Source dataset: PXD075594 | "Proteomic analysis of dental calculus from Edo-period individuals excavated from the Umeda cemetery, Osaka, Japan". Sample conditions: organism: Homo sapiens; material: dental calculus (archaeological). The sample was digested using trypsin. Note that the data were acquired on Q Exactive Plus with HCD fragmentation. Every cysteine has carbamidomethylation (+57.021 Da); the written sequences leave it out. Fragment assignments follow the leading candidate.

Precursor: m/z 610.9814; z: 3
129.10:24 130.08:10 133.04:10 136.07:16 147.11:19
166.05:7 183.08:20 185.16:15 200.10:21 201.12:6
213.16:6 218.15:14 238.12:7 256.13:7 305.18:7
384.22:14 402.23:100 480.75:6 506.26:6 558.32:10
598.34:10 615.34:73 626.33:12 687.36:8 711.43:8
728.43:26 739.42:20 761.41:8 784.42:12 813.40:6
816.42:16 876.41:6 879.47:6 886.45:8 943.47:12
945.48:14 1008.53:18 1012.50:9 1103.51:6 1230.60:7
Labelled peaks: {"218.15": "y2", "305.18": "y3", "402.23": "y4", "558.32": "y6", "615.34": "y7", "728.43": "y8", "945.48": "y10", "816.42": "y17^2", "200.10": "b2", "626.33": "b7", "739.42": "b8", "886.45": "b9", "943.47": "b10", "1103.51": "b11", "201.12": "y2-NH3", "384.22": "y4-H2O", "784.42": "y17-CH4SO^2", "183.08": "b2-NH3", "879.47": "b10-CH4SO", "598.34": "a7", "185.16": "int(VL-CO)", "213.16": "int(VL)", "238.12": "int(PSA-H2O)", "256.13": "int(PSA)"}
Sequence: AQGGRGVLM(ox)GCIGGVPSAK
Confidence in the match: near certain, 99%
Competing matches: nothing close
Molecular formula: C75H131N25O24S2
Precursor mass error: -0.9 ppm
Measured neutral mass: 1829.922 Da
Order not fixed by the main ion series: A1-Q2, G3-V7, G14-V15, A18-K19